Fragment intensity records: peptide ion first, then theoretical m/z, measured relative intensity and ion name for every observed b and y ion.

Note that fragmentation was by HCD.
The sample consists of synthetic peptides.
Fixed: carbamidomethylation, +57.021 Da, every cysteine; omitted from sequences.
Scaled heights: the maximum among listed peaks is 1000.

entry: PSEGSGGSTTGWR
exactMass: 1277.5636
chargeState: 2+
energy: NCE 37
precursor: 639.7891
ms2:
  - mz: 175.119
    intensity: 447
    annotation: "y1+"
  - mz: 185.092
    intensity: 577
    annotation: "b2+"
  - mz: 314.135
    intensity: 95
    annotation: "b3+"
  - mz: 361.198
    intensity: 66
    annotation: "y2+"
  - mz: 371.156
    intensity: 54
    annotation: "b4+"
  - mz: 418.220
    intensity: 178
    annotation: "y3+"
  - mz: 458.188
    intensity: 39
    annotation: "b5+"
  - mz: 519.267
    intensity: 166
    annotation: "y4+"
  - mz: 620.315
    intensity: 139
    annotation: "y5+"
  - mz: 707.347
    intensity: 157
    annotation: "y6+"
  - mz: 764.369
    intensity: 210
    annotation: "y7+"
  - mz: 821.390
    intensity: 567
    annotation: "y8+"
  - mz: 908.422
    intensity: 394
    annotation: "y9+"
  - mz: 965.444
    intensity: 950
    annotation: "y10+"
  - mz: 1094.486
    intensity: 591
    annotation: "y11+"
  - mz: 1181.518
    intensity: 1000
    annotation: "y12+"

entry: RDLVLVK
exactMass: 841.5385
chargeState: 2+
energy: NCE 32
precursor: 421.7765
ms2:
  - mz: 147.113
    intensity: 389
    annotation: "y1+"
  - mz: 242.648
    intensity: 13
    annotation: "b4++"
  - mz: 246.181
    intensity: 152
    annotation: "y2+"
  - mz: 272.135
    intensity: 40
    annotation: "b2+"
  - mz: 299.190
    intensity: 6
    annotation: "b5++"
  - mz: 359.265
    intensity: 27
    annotation: "y3+"
  - mz: 385.219
    intensity: 95
    annotation: "b3+"
  - mz: 458.334
    intensity: 4
    annotation: "y4+"
  - mz: 484.288
    intensity: 536
    annotation: "b4+"
  - mz: 571.418
    intensity: 6
    annotation: "y5+"
  - mz: 597.372
    intensity: 1000
    annotation: "b5+"
  - mz: 686.445
    intensity: 7
    annotation: "y6+"
  - mz: 696.440
    intensity: 264
    annotation: "b6+"

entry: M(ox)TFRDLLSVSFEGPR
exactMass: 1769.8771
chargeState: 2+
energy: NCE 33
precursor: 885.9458
ms2:
  - mz: 175.119
    intensity: 242
    annotation: "y1+"
  - mz: 249.090
    intensity: 90
    annotation: "b2+"
  - mz: 329.193
    intensity: 1000
    annotation: "y3+"
  - mz: 605.304
    intensity: 94
    annotation: "y5+"
  - mz: 692.336
    intensity: 169
    annotation: "y6+"
  - mz: 761.904
    intensity: 191
    annotation: "y13++"
  - mz: 791.405
    intensity: 112
    annotation: "y7+"
  - mz: 812.428
    intensity: 129
    annotation: "y14++"
  - mz: 878.437
    intensity: 648
    annotation: "y8+"
  - mz: 991.521
    intensity: 273
    annotation: "y9+"
  - mz: 1104.605
    intensity: 314
    annotation: "y10+"
  - mz: 1219.632
    intensity: 303
    annotation: "y11+"
  - mz: 1442.698
    intensity: 107
    annotation: "b12+"

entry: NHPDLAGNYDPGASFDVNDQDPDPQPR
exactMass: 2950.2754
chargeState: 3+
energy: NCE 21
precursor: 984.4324
ms2:
  - mz: 175.119
    intensity: 20
    annotation: "y1+"
  - mz: 252.109
    intensity: 66
    annotation: "b2+"
  - mz: 272.172
    intensity: 542
    annotation: "y2+"
  - mz: 355.185
    intensity: 40
    annotation: "y6++"
  - mz: 400.230
    intensity: 26
    annotation: "y3+"
  - mz: 410.191
    intensity: 6
    annotation: "b8++"
  - mz: 464.189
    intensity: 20
    annotation: "b4+"
  - mz: 476.728
    intensity: 17
    annotation: "y8++"
  - mz: 491.723
    intensity: 10
    annotation: "b9++"
  - mz: 497.283
    intensity: 581
    annotation: "y4+"
  - mz: 534.241
    intensity: 11
    annotation: "y9++"
  - mz: 549.236
    intensity: 70
    annotation: "b10++"
  - mz: 577.273
    intensity: 44
    annotation: "b5+"
  - mz: 591.263
    intensity: 65
    annotation: "y10++"
  - mz: 597.762
    intensity: 25
    annotation: "b11++"
  - mz: 612.310
    intensity: 44
    annotation: "y5+"
  - mz: 626.273
    intensity: 97
    annotation: "b12++"
  - mz: 640.797
    intensity: 64
    annotation: "y11++"
  - mz: 648.310
    intensity: 106
    annotation: "b6+"
  - mz: 661.792
    intensity: 204
    annotation: "b13++"
  - mz: 698.310
    intensity: 45
    annotation: "y12++"
  - mz: 705.308
    intensity: 163
    annotation: "b14++"
  - mz: 709.363
    intensity: 773
    annotation: "y6+"
  - mz: 771.845
    intensity: 80
    annotation: "y13++"
  - mz: 778.842
    intensity: 35
    annotation: "b15++"
  - mz: 815.361
    intensity: 118
    annotation: "y14++"
  - mz: 819.374
    intensity: 82
    annotation: "b8+"
  - mz: 824.390
    intensity: 296
    annotation: "y7+"
  - mz: 836.355
    intensity: 320
    annotation: "b16++"
  - mz: 850.879
    intensity: 30
    annotation: "y15++"
  - mz: 879.390
    intensity: 8
    annotation: "y16++"
  - mz: 885.890
    intensity: 239
    annotation: "b17++"
  - mz: 927.916
    intensity: 718
    annotation: "y17++"
  - mz: 942.911
    intensity: 104
    annotation: "b18++"
  - mz: 952.448
    intensity: 149
    annotation: "y8+"
  - mz: 982.438
    intensity: 190
    annotation: "b9+"
  - mz: 1000.424
    intensity: 91
    annotation: "b19++"
  - mz: 1064.454
    intensity: 109
    annotation: "b20++"
  - mz: 1066.961
    intensity: 15
    annotation: "y19++"
  - mz: 1067.475
    intensity: 192
    annotation: "y9+"
  - mz: 1097.465
    intensity: 1000
    annotation: "b10+"
  - mz: 1121.967
    intensity: 258
    annotation: "b21++"
  - mz: 1152.494
    intensity: 21
    annotation: "y21++"
  - mz: 1170.494
    intensity: 17
    annotation: "b22++"
  - mz: 1181.518
    intensity: 357
    annotation: "y10+"
  - mz: 1194.517
    intensity: 17
    annotation: "b11+"
  - mz: 1228.007
    intensity: 101
    annotation: "b23++"
  - mz: 1251.539
    intensity: 39
    annotation: "b12+"
  - mz: 1276.533
    intensity: 10
    annotation: "b24++"
  - mz: 1280.587
    intensity: 103
    annotation: "y11+"
  - mz: 1322.576
    intensity: 176
    annotation: "b13+"
  - mz: 1340.563
    intensity: 144
    annotation: "b25++"
  - mz: 1350.594
    intensity: 13
    annotation: "y25++"
  - mz: 1395.614
    intensity: 161
    annotation: "y12+"
  - mz: 1409.608
    intensity: 58
    annotation: "b14+"
  - mz: 1542.682
    intensity: 64
    annotation: "y13+"
  - mz: 1556.676
    intensity: 39
    annotation: "b15+"
  - mz: 1629.714
    intensity: 69
    annotation: "y14+"
  - mz: 1671.703
    intensity: 34
    annotation: "b16+"
  - mz: 1700.751
    intensity: 7
    annotation: "y15+"
  - mz: 1757.773
    intensity: 7
    annotation: "y16+"
  - mz: 1770.772
    intensity: 40
    annotation: "b17+"
  - mz: 1854.825
    intensity: 14
    annotation: "y17+"

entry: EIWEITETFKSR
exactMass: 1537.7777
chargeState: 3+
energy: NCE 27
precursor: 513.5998
ms2:
  - mz: 175.119
    intensity: 21
    annotation: "y1+"
  - mz: 243.134
    intensity: 156
    annotation: "b2+"
  - mz: 262.151
    intensity: 39
    annotation: "y2+"
  - mz: 269.161
    intensity: 10
    annotation: "y4++"
  - mz: 319.685
    intensity: 56
    annotation: "y5++"
  - mz: 384.206
    intensity: 82
    annotation: "y6++"
  - mz: 390.246
    intensity: 42
    annotation: "y3+"
  - mz: 429.213
    intensity: 59
    annotation: "b3+"
  - mz: 434.730
    intensity: 571
    annotation: "y7++"
  - mz: 491.272
    intensity: 807
    annotation: "y8++"
  - mz: 537.314
    intensity: 74
    annotation: "y4+"
  - mz: 555.793
    intensity: 816
    annotation: "y9++"
  - mz: 558.256
    intensity: 9
    annotation: "b4+"
  - mz: 638.362
    intensity: 142
    annotation: "y5+"
  - mz: 648.833
    intensity: 1000
    annotation: "y10++"
  - mz: 705.375
    intensity: 17
    annotation: "y11++"
  - mz: 767.405
    intensity: 100
    annotation: "y6+"
  - mz: 868.452
    intensity: 209
    annotation: "y7+"
  - mz: 981.536
    intensity: 114
    annotation: "y8+"
  - mz: 1110.579
    intensity: 22
    annotation: "y9+"

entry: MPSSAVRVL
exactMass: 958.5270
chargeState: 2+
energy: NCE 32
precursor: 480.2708
ms2:
  - mz: 132.102
    intensity: 22
    annotation: "y1+"
  - mz: 229.101
    intensity: 45
    annotation: "b2+"
  - mz: 231.170
    intensity: 10
    annotation: "y2+"
  - mz: 279.192
    intensity: 5
    annotation: "y5++"
  - mz: 316.133
    intensity: 52
    annotation: "b3+"
  - mz: 365.189
    intensity: 7
    annotation: "b7++"
  - mz: 387.271
    intensity: 36
    annotation: "y3+"
  - mz: 403.165
    intensity: 7
    annotation: "b4+"
  - mz: 414.751
    intensity: 500
    annotation: "y8++"
  - mz: 486.340
    intensity: 112
    annotation: "y4+"
  - mz: 557.377
    intensity: 143
    annotation: "y5+"
  - mz: 644.409
    intensity: 396
    annotation: "y6+"
  - mz: 731.441
    intensity: 1000
    annotation: "y7+"
  - mz: 828.494
    intensity: 580
    annotation: "y8+"

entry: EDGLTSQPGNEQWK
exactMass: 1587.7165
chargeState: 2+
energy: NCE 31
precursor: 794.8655
ms2:
  - mz: 147.113
    intensity: 236
    annotation: "y1+"
  - mz: 245.077
    intensity: 34
    annotation: "b2+"
  - mz: 302.098
    intensity: 177
    annotation: "b3+"
  - mz: 333.192
    intensity: 58
    annotation: "y2+"
  - mz: 415.182
    intensity: 49
    annotation: "b4+"
  - mz: 429.709
    intensity: 14
    annotation: "y7++"
  - mz: 461.251
    intensity: 54
    annotation: "y3+"
  - mz: 516.230
    intensity: 41
    annotation: "b5+"
  - mz: 590.293
    intensity: 96
    annotation: "y4+"
  - mz: 603.262
    intensity: 11
    annotation: "b6+"
  - mz: 704.336
    intensity: 39
    annotation: "y5+"
  - mz: 731.321
    intensity: 19
    annotation: "b7+"
  - mz: 761.358
    intensity: 56
    annotation: "y6+"
  - mz: 858.410
    intensity: 1000
    annotation: "y7+"
  - mz: 986.469
    intensity: 30
    annotation: "y8+"
  - mz: 1073.501
    intensity: 138
    annotation: "y9+"
  - mz: 1174.549
    intensity: 178
    annotation: "y10+"
  - mz: 1344.654
    intensity: 9
    annotation: "y12+"

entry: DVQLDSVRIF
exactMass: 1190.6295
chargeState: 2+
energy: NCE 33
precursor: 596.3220
ms2:
  - mz: 166.086
    intensity: 187
    annotation: "y1+"
  - mz: 215.103
    intensity: 527
    annotation: "b2+"
  - mz: 279.170
    intensity: 96
    annotation: "y2+"
  - mz: 311.190
    intensity: 6
    annotation: "y5++"
  - mz: 343.161
    intensity: 600
    annotation: "b3+"
  - mz: 368.703
    intensity: 13
    annotation: "y6++"
  - mz: 435.271
    intensity: 325
    annotation: "y3+"
  - mz: 456.245
    intensity: 53
    annotation: "b4+"
  - mz: 457.241
    intensity: 17
    annotation: "b8++"
  - mz: 489.274
    intensity: 32
    annotation: "y8++"
  - mz: 534.340
    intensity: 177
    annotation: "y4+"
  - mz: 621.372
    intensity: 573
    annotation: "y5+"
  - mz: 658.304
    intensity: 5
    annotation: "b6+"
  - mz: 736.399
    intensity: 1000
    annotation: "y6+"
  - mz: 849.483
    intensity: 828
    annotation: "y7+"
  - mz: 913.474
    intensity: 82
    annotation: "b8+"
  - mz: 977.541
    intensity: 322
    annotation: "y8+"
  - mz: 1026.558
    intensity: 15
    annotation: "b9+"

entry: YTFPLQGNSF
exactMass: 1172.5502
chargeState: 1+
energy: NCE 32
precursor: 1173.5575
ms2:
  - mz: 166.086
    intensity: 46
    annotation: "y1+"
  - mz: 253.118
    intensity: 94
    annotation: "y2+"
  - mz: 265.118
    intensity: 90
    annotation: "b2+"
  - mz: 367.161
    intensity: 51
    annotation: "y3+"
  - mz: 412.187
    intensity: 59
    annotation: "b3+"
  - mz: 509.239
    intensity: 173
    annotation: "b4+"
  - mz: 552.241
    intensity: 323
    annotation: "y5+"
  - mz: 665.325
    intensity: 68
    annotation: "y6+"
  - mz: 762.378
    intensity: 1000
    annotation: "y7+"
  - mz: 909.446
    intensity: 258
    annotation: "y8+"

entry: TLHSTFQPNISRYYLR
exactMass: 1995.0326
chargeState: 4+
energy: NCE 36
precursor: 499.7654
ms2:
  - mz: 175.119
    intensity: 260
    annotation: "y1+"
  - mz: 215.139
    intensity: 63
    annotation: "b2+"
  - mz: 352.198
    intensity: 109
    annotation: "b3+"
  - mz: 429.235
    intensity: 66
    annotation: "y6++"
  - mz: 439.230
    intensity: 28
    annotation: "b4+"
  - mz: 485.777
    intensity: 32
    annotation: "y7++"
  - mz: 540.278
    intensity: 76
    annotation: "b5+"
  - mz: 542.799
    intensity: 235
    annotation: "y8++"
  - mz: 591.325
    intensity: 1000
    annotation: "y9++"
  - mz: 614.330
    intensity: 22
    annotation: "y4+"
  - mz: 655.354
    intensity: 30
    annotation: "y10++"
  - mz: 687.346
    intensity: 23
    annotation: "b6+"

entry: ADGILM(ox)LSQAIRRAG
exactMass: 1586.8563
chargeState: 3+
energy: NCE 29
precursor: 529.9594
ms2:
  - mz: 187.071
    intensity: 100
    annotation: "b2+"
  - mz: 244.093
    intensity: 127
    annotation: "b3+"
  - mz: 303.178
    intensity: 4
    annotation: "y3+"
  - mz: 322.204
    intensity: 4
    annotation: "y6++"
  - mz: 357.177
    intensity: 46
    annotation: "b4+"
  - mz: 386.233
    intensity: 13
    annotation: "y7++"
  - mz: 429.749
    intensity: 70
    annotation: "y8++"
  - mz: 470.261
    intensity: 8
    annotation: "b5+"
  - mz: 486.291
    intensity: 149
    annotation: "y9++"
  - mz: 559.809
    intensity: 352
    annotation: "y10++"
  - mz: 616.351
    intensity: 1000
    annotation: "y11++"
  - mz: 672.893
    intensity: 52
    annotation: "y12++"
  - mz: 701.403
    intensity: 335
    annotation: "y13++"
  - mz: 758.917
    intensity: 123
    annotation: "y14++"

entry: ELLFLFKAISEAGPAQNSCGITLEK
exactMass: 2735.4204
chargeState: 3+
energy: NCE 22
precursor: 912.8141
ms2:
  - mz: 147.113
    intensity: 108
    annotation: "y1+"
  - mz: 243.134
    intensity: 153
    annotation: "b2+"
  - mz: 276.155
    intensity: 186
    annotation: "y2+"
  - mz: 356.218
    intensity: 102
    annotation: "b3+"
  - mz: 389.239
    intensity: 117
    annotation: "y3+"
  - mz: 490.287
    intensity: 358
    annotation: "y4+"
  - mz: 503.286
    intensity: 120
    annotation: "b4+"
  - mz: 616.370
    intensity: 76
    annotation: "b5+"
  - mz: 659.327
    intensity: 835
    annotation: "y12++"
  - mz: 687.838
    intensity: 690
    annotation: "y13++"
  - mz: 710.398
    intensity: 150
    annotation: "b13++"
  - mz: 723.356
    intensity: 364
    annotation: "y14++"
  - mz: 763.439
    intensity: 87
    annotation: "b6+"
  - mz: 794.443
    intensity: 79
    annotation: "b15++"
  - mz: 820.423
    intensity: 109
    annotation: "y7+"
  - mz: 831.394
    intensity: 276
    annotation: "y16++"
  - mz: 907.455
    intensity: 1000
    annotation: "y8+"
  - mz: 915.493
    intensity: 93
    annotation: "b17++"
  - mz: 1021.498
    intensity: 389
    annotation: "y9+"
  - mz: 1061.036
    intensity: 127
    annotation: "y20++"
  - mz: 1075.655
    intensity: 246
    annotation: "b9+"
  - mz: 1117.578
    intensity: 83
    annotation: "y21++"
  - mz: 1149.557
    intensity: 145
    annotation: "y10+"
  - mz: 1317.647
    intensity: 185
    annotation: "y12+"
  - mz: 1362.767
    intensity: 185
    annotation: "b12+"
  - mz: 1374.668
    intensity: 98
    annotation: "y13+"
  - mz: 1419.788
    intensity: 290
    annotation: "b13+"